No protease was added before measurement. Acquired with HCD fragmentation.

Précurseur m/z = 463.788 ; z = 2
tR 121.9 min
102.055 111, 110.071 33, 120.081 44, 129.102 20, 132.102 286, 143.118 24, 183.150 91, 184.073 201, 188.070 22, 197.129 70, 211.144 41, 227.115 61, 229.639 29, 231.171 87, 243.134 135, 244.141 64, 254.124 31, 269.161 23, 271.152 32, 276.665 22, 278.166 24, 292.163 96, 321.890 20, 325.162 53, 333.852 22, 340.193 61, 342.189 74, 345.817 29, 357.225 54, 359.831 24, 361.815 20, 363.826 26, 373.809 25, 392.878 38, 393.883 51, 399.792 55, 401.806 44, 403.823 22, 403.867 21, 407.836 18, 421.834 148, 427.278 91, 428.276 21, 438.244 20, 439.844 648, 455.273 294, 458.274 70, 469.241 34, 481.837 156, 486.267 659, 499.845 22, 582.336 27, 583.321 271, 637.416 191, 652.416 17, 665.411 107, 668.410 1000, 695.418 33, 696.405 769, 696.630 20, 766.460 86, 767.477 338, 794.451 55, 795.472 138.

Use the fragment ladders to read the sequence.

The neutral mass calculated from the precursor m/z 463.788 and charge 2+ is 925.561 Da.

b series, reading in from the N-terminus, initial value a proton (1.007):
b2 244.141: +243.134 = a gap (could be D + K, or R + S, in either order)
b3 357.225: +113.084 = L/I
b4 486.267: +129.042 = E
b5 583.321: +97.054 = P
b6 696.405: +113.084 = L/I
b7 795.472: +99.067 = V
Gap between the last b ion and the whole peptide (MH+, less water): 113.09 = L/I

These steps get as far as <243.134>LEPLVL, leaving the gaps open. Any L could be I.

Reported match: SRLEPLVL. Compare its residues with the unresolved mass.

243.134: SR, 243.133 by calculation
Calculated mass 925.560 Da; observed 925.561 Da.

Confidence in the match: firm, 99%
Explained peaks:
y1+ +L 132.102
y2+ +V 231.171
b2+ +SR 244.141
b3+ +L 357.225
b4+ +E 486.267
b5+ +P 583.321
b5++ 292.163
b6+ +L 696.405
b7+ +V 795.472
b2-NH3+ 227.115
b4-NH3+ 469.241
a4+ 458.274
a6+ 668.410
a7+ 767.477
p-NH3++ 455.273
PL-CO internal 183.150
PL internal 211.144
LE internal 243.134
Imm-E 102.055